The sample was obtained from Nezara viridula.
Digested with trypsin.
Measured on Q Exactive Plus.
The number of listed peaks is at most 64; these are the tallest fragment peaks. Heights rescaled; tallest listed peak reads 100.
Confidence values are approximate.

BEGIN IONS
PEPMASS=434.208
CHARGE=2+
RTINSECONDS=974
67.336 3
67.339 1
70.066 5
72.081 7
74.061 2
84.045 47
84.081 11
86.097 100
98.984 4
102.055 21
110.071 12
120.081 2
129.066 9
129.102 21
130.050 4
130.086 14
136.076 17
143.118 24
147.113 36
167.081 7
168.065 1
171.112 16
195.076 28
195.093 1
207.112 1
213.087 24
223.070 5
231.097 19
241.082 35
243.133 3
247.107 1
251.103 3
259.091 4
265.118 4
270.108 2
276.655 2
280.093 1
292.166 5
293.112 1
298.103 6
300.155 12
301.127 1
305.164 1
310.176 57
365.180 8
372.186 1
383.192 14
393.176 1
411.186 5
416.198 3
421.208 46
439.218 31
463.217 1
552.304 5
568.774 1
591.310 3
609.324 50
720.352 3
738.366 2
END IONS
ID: EEGLEYK [very high]
Calculated monoisotopic mass: 866.4022 Da
Intensity explained: 80%
Source protein: Asparagine synthetase [glutamine-hydrolyzing] (NEZAVI_LOCUS5602, A0A9P0EAP7)
Residues: 281-287
Taxon: Nezara viridula
Precursor neutral mass: 866.401 Da
Order not shown by the fragments: none
Fragment annotation: [(84.05, "imm. E-H2O"), (84.08, "imm. K-NH3"), (86.10, "imm. L/I"), (102.06, "a1"), (129.10, "y1-H2O"), (130.09, "y1-NH3"), (136.08, "imm. Y"), (143.12, "internal GL-CO"), (147.11, "y1"), (171.11, "internal GL"), (231.10, "a2"), (241.08, "b2-H2O"), (243.13, "internal LE"), (259.09, "b2"), (265.12, "internal EY-CO"), (276.66, "y4 2+"), (292.17, "y2-H2O"), (293.11, "internal EY"), (298.10, "b3-H2O"), (300.16, "internal EGL"), (305.16, "y5 2+"), (310.18, "y2"), (411.19, "b4-H2O"), (421.21, "y3-H2O"), (439.22, "y3"), (463.22, "internal GLEY"), (552.30, "y4"), (591.31, "y5-H2O"), (609.32, "y5"), (720.35, "y6-H2O"), (738.37, "y6")]